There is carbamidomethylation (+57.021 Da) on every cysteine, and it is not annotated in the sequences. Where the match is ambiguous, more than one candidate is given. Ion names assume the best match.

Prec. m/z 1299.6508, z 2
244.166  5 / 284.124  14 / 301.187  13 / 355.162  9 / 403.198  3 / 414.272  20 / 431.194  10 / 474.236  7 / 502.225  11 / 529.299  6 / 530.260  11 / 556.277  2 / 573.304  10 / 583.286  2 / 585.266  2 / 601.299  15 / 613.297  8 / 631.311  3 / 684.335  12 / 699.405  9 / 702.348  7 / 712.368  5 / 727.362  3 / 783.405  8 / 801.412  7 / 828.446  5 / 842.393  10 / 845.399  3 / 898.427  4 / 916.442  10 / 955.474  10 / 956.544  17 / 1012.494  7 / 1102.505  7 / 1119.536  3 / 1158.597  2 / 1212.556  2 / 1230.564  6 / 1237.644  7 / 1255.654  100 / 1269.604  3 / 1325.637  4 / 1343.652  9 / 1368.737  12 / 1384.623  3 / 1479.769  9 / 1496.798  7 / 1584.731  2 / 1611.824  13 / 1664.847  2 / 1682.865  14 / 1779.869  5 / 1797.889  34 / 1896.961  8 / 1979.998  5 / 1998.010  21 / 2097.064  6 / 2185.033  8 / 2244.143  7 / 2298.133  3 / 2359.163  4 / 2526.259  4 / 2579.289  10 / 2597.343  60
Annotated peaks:
mz,ion
244.166,y2
284.124,int(PAD)
301.187,y3
355.162,b4
414.272,y4
431.194,int(PADF)
474.236,a5
502.225,b5
529.299,y5
530.260,int(PADFV)
573.304,a6
583.286,b6-18
601.299,b6
631.311,int(PADFVT)
684.335,b7-18
699.405,y7
702.348,b7
783.405,b8-18
801.412,b8
828.446,y8
898.427,b9-18
916.442,b9
956.544,y9
1102.505,b11
1158.597,y11
1212.556,b12-18
1230.564,b12
1237.644,y12-18
1255.654,y12
1325.637,b13-18
1343.652,b13
1368.737,y13
1479.769,y14-17
1496.798,y14
1611.824,y15
1664.847,y16-18
1682.865,y16
1779.869,y17-18
1797.889,y17
1896.961,y18
1979.998,y19-18
1998.010,y19
2097.064,y20
2185.033,b21
2244.143,y21
2298.133,b22
2359.163,y22
First choice: APADFVTVDADQIPSDKEGLDIGPK (99%)
PTMs: none | Molecular formula: C114H180N28O41 | Calculated mass: 2597.2861 Da | Share of listed intensity explained: 79% | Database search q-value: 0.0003 | Taxon: Streptomyces rimosus | Observed mass: 2597.287 Da | Stretches of unproven order: A1-A3, S15-D16, G19-L20, P24-K25

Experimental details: Biological source: Streptomyces rimosus subsp. rimosus. The proteins had been digested by trypsin. Instrument | Q Exactive HF. These are deconvoluted peaks, so an ion of higher charge, the precursor included, can appear at its 1+ m/z.